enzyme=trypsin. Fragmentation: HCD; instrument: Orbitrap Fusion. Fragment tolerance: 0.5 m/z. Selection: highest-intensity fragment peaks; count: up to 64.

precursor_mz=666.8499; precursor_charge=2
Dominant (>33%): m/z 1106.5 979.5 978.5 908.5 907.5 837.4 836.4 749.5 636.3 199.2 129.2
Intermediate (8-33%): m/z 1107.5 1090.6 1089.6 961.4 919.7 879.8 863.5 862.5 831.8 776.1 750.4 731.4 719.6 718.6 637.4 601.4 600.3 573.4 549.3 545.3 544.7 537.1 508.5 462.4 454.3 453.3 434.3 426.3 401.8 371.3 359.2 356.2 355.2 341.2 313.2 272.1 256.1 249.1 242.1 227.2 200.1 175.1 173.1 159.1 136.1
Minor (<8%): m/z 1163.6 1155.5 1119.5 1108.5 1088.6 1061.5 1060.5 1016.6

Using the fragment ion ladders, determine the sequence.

Charge 2+ and m/z 666.8499 put the neutral mass of the precursor at 1331.685 Da.

y series, reading in from the C-terminus, initial value water plus a proton (19.018):
y1 175.1: +156.1 = R
y3 434.3: +259.2 = a gap that may be C + R, or K/Q + M (this step gives no order)
y4 549.3: +115.0 = D
y5 636.3: +87.0 = S
y6 749.5: +113.2 = L/I
y7 836.4: +86.9 = S
y8 907.5: +71.1 = A
y9 978.5: +71.0 = A
y10 1106.5: +128.0 = K/Q
From the final y ion to the whole peptide (MH+): 226.2 = a gap that may be E + P, or L/I + L/I (this step gives no order)

b series, N-terminal residue first, counted from a proton (1.007):
b2 227.2: +226.2 = a gap that may be E + P, or L/I + L/I (this step gives no order)
b3 355.2: +128.0 = K/Q
b4 426.3: +71.1 = A

What the steps support is [226.2](K/Q)AASLSD[259.2]R; they leave the rest open. Any L could be I.

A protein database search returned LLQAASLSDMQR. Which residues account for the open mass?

LL accounts for the 226.2 gap (calc. 226.168).
MQ accounts for the 259.2 gap (calc. 259.099).
Total: 1331.687 Da calculated, 1331.685 Da from the precursor.

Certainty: 0.99
Fragment annotation: 175.1: y1; 199.2: a2; 227.2: b2; 355.2: b3; 426.3: b4; 434.3: y3; 454.3: y8 2+; 549.3: y4; 636.3: y5; 637.4: y5 isotope; 731.4: y6-H2O; 749.5: y6; 750.4: y6 isotope; 836.4: y7; 837.4: y7 isotope; 907.5: y8; 908.5: y8 isotope; 961.4: y9-NH3; 978.5: y9; 979.5: y9 isotope; 1088.6: y10-H2O; 1106.5: y10; 1107.5: y10 isotope